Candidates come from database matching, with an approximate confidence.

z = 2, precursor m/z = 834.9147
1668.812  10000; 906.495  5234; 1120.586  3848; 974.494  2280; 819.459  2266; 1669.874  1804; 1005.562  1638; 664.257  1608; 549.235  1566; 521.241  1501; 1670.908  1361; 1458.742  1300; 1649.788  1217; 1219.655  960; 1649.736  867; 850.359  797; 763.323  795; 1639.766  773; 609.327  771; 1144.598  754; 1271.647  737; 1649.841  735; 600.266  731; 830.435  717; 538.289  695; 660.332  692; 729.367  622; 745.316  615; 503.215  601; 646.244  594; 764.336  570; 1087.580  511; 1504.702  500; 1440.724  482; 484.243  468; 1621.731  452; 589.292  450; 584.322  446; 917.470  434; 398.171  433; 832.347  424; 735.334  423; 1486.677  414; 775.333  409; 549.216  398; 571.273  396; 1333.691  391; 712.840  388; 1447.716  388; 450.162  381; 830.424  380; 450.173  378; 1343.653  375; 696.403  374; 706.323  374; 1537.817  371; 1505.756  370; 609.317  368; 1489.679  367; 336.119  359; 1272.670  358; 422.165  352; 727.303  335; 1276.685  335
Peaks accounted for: b3+ 336.119 | a5+ 422.165 | b5+ 450.162 | y4+ 538.289 | b6+ 549.235 | y5+ 609.327 | b7-H2O+ 646.244 | b7+ 664.257 | a8+ 735.334 | b8-H2O+ 745.316 | b8+ 763.323 | y7+ 819.459 | b9-H2O+ 832.347 | b9+ 850.359 | y8+ 906.495 | y9+ 1005.562 | y10+ 1120.586 | y11+ 1219.655 | y12+ 1276.685 | y13+ 1333.691 | b15-H2O+ 1504.702 | y15+ 1505.756 | precursor+ 1668.812
Possible identities:
1. YGDGGVDVSPIADLYK (99%)
Elemental formula: C75H113N17O26
Theoretical neutral mass: 1667.8043 Da
Error: +6.3 ppm
Bonds covered: 10 of 15
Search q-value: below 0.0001
Neutral mass: 1667.815 Da
Residues whose order the peaks leave open: G2-D3, P10-I11, D13-K16

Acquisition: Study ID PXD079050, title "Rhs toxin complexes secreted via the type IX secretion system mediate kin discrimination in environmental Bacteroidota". The sample was prepared from Chryseobacterium nematophagum. Sample conditions: material: culture supernatant (secreted proteins); time: overnight culture; extract: TCA precipitation. Protease: trypsin. Instrument of acquisition: timsTOF HT.